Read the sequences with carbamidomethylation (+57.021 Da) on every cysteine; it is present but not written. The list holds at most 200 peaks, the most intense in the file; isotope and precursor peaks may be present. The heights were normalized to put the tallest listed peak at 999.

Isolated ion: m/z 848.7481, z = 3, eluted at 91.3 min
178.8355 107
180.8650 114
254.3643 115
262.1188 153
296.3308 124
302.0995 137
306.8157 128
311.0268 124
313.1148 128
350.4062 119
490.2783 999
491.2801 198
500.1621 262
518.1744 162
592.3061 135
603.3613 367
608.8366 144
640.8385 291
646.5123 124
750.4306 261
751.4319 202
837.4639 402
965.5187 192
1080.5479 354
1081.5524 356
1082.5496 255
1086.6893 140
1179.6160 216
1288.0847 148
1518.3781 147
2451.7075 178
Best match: ESADDITTSAINFVDQSFIPAFR, 0.90
Theoretical neutral mass: 2543.2180 Da | Explained intensity: 67% | Bond coverage: 8 of 22 | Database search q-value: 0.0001 | Residues whose order the peaks leave open: E1-D5, I6-F13, P20-R23
Fragment annotation:
- 262.1188: internal NF
- 302.0995: internal ADD
- 490.2783: y4
- 491.2801: y4+i
- 500.1621: b5-18
- 518.1744: b5
- 603.3613: y5
- 750.4306: y6
- 751.4319: y6+i
- 837.4639: y7
- 965.5187: y8
- 1080.5479: y9
- 1081.5524: y9+i
- 1082.5496: y9+2i
- 1179.6160: y10

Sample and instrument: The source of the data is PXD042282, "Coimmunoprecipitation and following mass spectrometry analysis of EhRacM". Sample from Entamoeba histolytica HM-1:IMSS. Experimental condition: strain: HM-1:IMSS; material: trophozoites; genotype: HA-EhRacM overexpression; treatment: DSP crosslinking; medium: BIS medium; extract: anti-HA co-immunoprecipitation eluate. Proteins were digested with trypsin. Spectra from Orbitrap Fusion Lumos.